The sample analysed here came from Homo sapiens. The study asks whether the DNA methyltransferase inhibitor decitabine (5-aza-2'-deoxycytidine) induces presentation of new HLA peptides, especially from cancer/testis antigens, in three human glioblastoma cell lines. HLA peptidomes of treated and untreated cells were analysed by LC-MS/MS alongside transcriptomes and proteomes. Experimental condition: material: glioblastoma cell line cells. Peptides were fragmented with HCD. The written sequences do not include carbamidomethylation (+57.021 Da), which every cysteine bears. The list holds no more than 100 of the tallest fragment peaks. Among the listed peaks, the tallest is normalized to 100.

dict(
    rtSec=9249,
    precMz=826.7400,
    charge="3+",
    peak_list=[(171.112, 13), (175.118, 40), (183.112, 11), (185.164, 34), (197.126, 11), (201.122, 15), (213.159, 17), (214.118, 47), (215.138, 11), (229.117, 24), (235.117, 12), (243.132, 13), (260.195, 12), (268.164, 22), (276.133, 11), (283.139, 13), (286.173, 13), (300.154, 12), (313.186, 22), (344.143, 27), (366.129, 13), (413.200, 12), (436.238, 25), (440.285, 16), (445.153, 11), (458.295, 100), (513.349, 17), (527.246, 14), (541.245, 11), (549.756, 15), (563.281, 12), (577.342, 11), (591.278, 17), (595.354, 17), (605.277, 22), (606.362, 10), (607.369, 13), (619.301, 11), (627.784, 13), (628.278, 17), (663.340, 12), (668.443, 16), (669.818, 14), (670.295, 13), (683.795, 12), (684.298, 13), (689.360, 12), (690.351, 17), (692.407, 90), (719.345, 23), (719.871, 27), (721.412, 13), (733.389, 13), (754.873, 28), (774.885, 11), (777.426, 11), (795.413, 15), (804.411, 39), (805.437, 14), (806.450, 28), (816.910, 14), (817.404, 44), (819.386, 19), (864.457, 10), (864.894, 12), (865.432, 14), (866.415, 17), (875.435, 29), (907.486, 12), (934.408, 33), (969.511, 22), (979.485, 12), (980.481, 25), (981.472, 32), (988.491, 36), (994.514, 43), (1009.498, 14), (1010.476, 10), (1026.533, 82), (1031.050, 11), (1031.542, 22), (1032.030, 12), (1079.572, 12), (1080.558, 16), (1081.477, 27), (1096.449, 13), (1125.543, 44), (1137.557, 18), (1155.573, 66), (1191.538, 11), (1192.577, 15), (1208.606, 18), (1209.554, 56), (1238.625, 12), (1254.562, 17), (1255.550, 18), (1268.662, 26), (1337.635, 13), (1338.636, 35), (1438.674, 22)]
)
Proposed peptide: IDDFKAEDFQIEGYNPHPTIK isolated at M+1 (confidence 90%)
Elemental formula: C113H165N27O36 | Calculated mass: 2476.1911 Da | Explained intensity: 37% | Taxon: Homo sapiens | Precursor neutral mass: 2477.198 Da (M+1 peak) | Order taken from the database: I1-D2, F4-K5, P18-T19, I20-K21
Marked peaks: 260.195: y2, 458.295: y4, 595.354: y5, 692.407: y6, 806.450: y7, 969.511: y8, 1026.533: y9, 1155.573: y10, 1268.662: y11, 229.117: b2, 344.143: b3, 619.301: b5, 690.351: b6, 819.386: b7, 934.408: b8, 1081.477: b9, 541.245: b9++, 1209.554: b10, 605.277: b10++, 440.285: y4-H2O, 577.342: y5-H2O, 1009.498: y9-NH3, 1137.557: y10-H2O, 1191.538: b10-H2O, 201.122: a2, 300.154: internal IEG